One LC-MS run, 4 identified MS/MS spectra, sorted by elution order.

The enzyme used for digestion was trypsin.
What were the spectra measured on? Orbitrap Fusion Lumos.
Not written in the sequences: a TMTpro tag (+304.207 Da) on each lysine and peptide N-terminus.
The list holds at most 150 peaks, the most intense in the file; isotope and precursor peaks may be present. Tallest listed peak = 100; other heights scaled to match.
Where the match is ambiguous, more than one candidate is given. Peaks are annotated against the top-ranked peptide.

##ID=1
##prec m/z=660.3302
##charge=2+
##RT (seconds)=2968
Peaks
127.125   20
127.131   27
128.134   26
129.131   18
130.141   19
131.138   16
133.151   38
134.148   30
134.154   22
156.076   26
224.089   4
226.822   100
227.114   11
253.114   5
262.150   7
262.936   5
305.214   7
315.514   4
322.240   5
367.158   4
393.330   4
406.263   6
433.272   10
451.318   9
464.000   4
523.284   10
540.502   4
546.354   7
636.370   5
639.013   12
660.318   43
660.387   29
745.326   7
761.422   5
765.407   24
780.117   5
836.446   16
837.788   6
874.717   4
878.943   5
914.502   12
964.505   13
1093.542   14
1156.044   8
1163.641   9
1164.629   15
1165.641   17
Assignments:
156.076 → y1
227.114 → y2
523.284 → b1
636.370 → b2
765.407 → b3
836.446 → b4
964.505 → b5
1093.542 → b6
305.214 → cleaved tag
127.125 → reporter ion
127.131 → reporter ion
128.134 → reporter ion
129.131 → reporter ion
130.141 → reporter ion
131.138 → reporter ion
133.151 → reporter ion
134.148 → reporter ion
134.154 → reporter ion
Proposed peptide: W(+31.99)LEAQEAH
Reliability: 0.90

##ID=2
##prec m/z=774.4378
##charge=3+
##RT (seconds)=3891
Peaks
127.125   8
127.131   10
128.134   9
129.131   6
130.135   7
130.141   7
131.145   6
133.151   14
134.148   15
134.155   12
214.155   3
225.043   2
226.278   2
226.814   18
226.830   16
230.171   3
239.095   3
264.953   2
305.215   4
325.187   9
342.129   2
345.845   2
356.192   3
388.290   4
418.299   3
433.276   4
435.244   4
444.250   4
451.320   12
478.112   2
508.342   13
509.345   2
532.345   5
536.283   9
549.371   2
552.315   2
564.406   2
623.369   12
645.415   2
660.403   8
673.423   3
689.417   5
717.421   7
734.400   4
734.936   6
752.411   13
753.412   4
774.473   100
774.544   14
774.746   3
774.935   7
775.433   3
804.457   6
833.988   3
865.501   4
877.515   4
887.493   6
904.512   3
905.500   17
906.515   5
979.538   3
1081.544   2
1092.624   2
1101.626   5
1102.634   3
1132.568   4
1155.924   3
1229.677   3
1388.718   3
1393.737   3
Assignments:
451.320 → y1
508.342 → y2
623.369 → y3
752.411 → y4
865.501 → y5
979.538 → y6
1092.624 → y7
433.276 → b1
532.345 → b2
660.403 → b3
717.421 → b4
804.457 → b5
905.500 → b6
1101.626 → b8
1229.677 → b9
734.400 → y4-H2O
887.493 → b6-H2O
325.187 → internal PVQ
356.192 → internal QLN
552.315 → internal PVQLN
305.215 → cleaved tag
127.125 → reporter ion
127.131 → reporter ion
128.134 → reporter ion
129.131 → reporter ion
130.135 → reporter ion
130.141 → reporter ion
131.145 → reporter ion
133.151 → reporter ion
134.148 → reporter ion
134.155 → reporter ion
509.345 → y2 isotope
753.412 → y4 isotope
1102.634 → b8 isotope
Proposed peptide: QVQGSTPVQLNLEN(+0.98)GK
Reliability: 0.99

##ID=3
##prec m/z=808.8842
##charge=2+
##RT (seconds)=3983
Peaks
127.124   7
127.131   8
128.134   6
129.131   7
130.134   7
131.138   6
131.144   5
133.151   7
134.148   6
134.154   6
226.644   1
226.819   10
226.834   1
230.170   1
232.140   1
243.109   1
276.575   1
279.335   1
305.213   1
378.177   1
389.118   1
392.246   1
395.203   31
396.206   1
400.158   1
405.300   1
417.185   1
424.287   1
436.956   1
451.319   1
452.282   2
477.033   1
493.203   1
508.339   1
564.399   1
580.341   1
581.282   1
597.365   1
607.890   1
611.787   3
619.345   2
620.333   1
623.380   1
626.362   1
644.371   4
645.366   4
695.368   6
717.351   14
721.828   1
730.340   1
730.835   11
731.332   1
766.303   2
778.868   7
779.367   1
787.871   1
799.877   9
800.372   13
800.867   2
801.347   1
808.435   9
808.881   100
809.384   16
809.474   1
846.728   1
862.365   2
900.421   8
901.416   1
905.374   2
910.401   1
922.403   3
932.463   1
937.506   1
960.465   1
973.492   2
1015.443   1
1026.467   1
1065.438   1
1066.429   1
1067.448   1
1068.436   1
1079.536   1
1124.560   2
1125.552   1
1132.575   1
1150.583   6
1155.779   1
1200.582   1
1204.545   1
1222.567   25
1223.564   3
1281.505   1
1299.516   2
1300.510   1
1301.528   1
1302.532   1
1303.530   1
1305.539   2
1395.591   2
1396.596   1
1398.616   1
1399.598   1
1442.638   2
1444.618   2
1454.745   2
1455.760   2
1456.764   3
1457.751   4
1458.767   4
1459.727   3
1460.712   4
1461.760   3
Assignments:
232.140 → y2
395.203 → y3
801.347 → y7
900.421 → y8
452.282 → b1
580.341 → b2
717.351 → b3
960.465 → b6
1222.567 → b8
1442.638 → b10
378.177 → y3-NH3
493.203 → y4-NH3
1204.545 → b8-H2O
424.287 → a1
799.877 → precursor-H2O^2+
800.372 → precursor-NH3^2+
808.881 → precursor^2+
305.213 → cleaved tag
127.124 → reporter ion
127.131 → reporter ion
128.134 → reporter ion
129.131 → reporter ion
130.134 → reporter ion
131.138 → reporter ion
131.144 → reporter ion
133.151 → reporter ion
134.148 → reporter ion
134.154 → reporter ion
396.206 → y3 isotope
800.867 → precursor-NH3^2+ isotope
809.384 → precursor^2+ isotope
1223.564 → b8 isotope
Proposed peptide: FQDVGSFDYGR with a sodium ion in place of a proton (+21.982 Da); the site is not settled
Reliability: 0.90

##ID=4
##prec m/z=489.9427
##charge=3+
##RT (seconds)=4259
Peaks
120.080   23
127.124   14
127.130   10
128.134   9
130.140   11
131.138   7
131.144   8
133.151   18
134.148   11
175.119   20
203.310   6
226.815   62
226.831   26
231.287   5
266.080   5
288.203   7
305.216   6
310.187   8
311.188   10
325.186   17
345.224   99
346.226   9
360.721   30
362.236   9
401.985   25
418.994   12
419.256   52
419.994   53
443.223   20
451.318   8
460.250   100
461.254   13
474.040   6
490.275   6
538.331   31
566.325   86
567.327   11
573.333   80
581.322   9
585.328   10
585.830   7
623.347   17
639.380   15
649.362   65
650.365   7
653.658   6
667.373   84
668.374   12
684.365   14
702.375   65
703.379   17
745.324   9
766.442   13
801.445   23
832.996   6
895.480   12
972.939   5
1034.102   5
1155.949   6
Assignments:
175.119 → y1
288.203 → y2
345.224 → y3
460.250 → y4
573.333 → y5
702.375 → y6
801.445 → y7
362.236 → b1
419.256 → b2
566.325 → b3
667.373 → b4
766.442 → b5
895.480 → b6
443.223 → y4-NH3
684.365 → y6-H2O
649.362 → b4-H2O
538.331 → a3
639.380 → a4
120.080 → imm(F)
305.216 → cleaved tag
127.124 → reporter ion
127.130 → reporter ion
128.134 → reporter ion
130.140 → reporter ion
131.138 → reporter ion
131.144 → reporter ion
133.151 → reporter ion
134.148 → reporter ion
346.226 → y3 isotope
461.254 → y4 isotope
567.327 → b3 isotope
650.365 → b4-H2O isotope
668.374 → b4 isotope
703.379 → y6 isotope
Proposed peptide: GGFTVELN(+0.98)GIR
Reliability: 0.99